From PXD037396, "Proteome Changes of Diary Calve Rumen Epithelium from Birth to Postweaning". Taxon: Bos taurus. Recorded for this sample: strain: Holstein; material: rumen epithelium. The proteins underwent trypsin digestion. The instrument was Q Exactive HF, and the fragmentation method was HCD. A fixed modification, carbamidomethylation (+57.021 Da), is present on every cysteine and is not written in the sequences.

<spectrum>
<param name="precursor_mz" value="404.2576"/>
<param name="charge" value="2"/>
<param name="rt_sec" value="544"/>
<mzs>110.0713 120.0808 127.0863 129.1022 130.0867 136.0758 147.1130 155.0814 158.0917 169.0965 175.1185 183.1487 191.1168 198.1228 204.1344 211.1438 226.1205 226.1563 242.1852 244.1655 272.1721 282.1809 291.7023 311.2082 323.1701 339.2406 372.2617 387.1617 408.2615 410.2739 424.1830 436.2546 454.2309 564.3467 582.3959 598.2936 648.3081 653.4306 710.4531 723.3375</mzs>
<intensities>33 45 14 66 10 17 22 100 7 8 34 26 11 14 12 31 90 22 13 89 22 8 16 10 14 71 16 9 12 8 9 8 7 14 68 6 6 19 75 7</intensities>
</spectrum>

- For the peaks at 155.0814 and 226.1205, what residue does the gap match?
  The gap is 71.0391, which matches alanine (A), residue mass 71.0371.

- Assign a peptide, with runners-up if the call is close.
  PGAPLKPK (confidence 90%); else LPQKPPK (confidence 5%)
The fragments do not clearly separate these candidates.

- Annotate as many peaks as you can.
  {"147.1130": "y1", "244.1655": "y2", "372.2617": "y3", "582.3959": "y5", "291.7023": "y5^2+", "653.4306": "y6", "710.4531": "y7", "155.0814": "b2", "226.1205": "b3", "323.1701": "b4", "436.2546": "b5", "564.3467": "b6", "129.1022": "y1-H2O", "130.0867": "y1-NH3", "226.1563": "y2-H2O", "127.0863": "a2", "198.1228": "a3", "408.2615": "a5", "169.0965": "internal-AP", "183.1487": "internal-PL-CO", "211.1438": "internal-PL", "242.1852": "internal-LK", "282.1809": "internal-APL", "339.2406": "internal-PLK", "410.2739": "internal-APLK"}

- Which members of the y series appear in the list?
  y1, y2, y3, y5, y6 and y7.

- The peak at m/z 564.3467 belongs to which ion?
  The identity of the m/z 564.3467 peak is b6: the first 6 residues (PGAPLK), charge 1+.